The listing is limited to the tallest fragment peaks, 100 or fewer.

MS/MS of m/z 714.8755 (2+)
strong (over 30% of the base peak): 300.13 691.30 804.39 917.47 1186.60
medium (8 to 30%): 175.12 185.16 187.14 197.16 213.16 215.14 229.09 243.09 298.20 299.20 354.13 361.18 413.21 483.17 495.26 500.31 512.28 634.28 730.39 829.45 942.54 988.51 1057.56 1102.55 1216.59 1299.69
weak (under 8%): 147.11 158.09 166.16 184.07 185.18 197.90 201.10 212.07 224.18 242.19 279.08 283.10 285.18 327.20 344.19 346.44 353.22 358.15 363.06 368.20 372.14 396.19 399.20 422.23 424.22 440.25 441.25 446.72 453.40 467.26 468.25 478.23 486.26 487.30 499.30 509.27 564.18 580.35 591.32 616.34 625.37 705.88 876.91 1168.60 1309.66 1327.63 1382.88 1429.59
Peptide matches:
1) LVNNAILGGTDADR	high
Theoretical neutral mass: 1427.7369 Da
Precursor mass error: -0.3 ppm
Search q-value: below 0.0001
Source protein: Pyruvate dehydrogenase E1 component (B9G79_16325, A0A1Z3NC53)
Protein positions: 219-232
Species: Bdellovibrio bacteriovorus
Observed mass: 1427.736 Da
Residues the ladder does not order: L1-V2, G9-D11, A12-D13
What each peak is:
158.09	y1-NH3
175.12	y1
185.16	a2
201.10	internal-NN-CO
213.16	b2
229.09	internal-NN
299.20	a3
300.13	internal-NNA
327.20	b3
361.18	y3
399.20	internal-VNNA
413.21	internal-NNAI
424.22	b4-NH3
441.25	b4
495.26	b5-NH3
512.28	b5
625.37	b6
634.28	y6
691.30	y7
804.39	y8
917.47	y9
988.51	y10
1102.55	y11
1216.59	y12
Looks chimeric with: KIEDLVNEQIAR/2 at m/z 714.40, with b2 242.19, b4 486.26, y5 616.34, y6 730.39, y7 829.45, y8 942.54, y9 1057.56, y10 1186.60, y11 1299.69

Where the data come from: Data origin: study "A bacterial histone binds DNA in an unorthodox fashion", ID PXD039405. The sample: organism: Bdellovibrio bacteriovorus; material: cells; extract: whole cell extract; method: Q Exactive, HCD, 120 min gradient. The protease used was trypsin. Fragmentation type: HCD.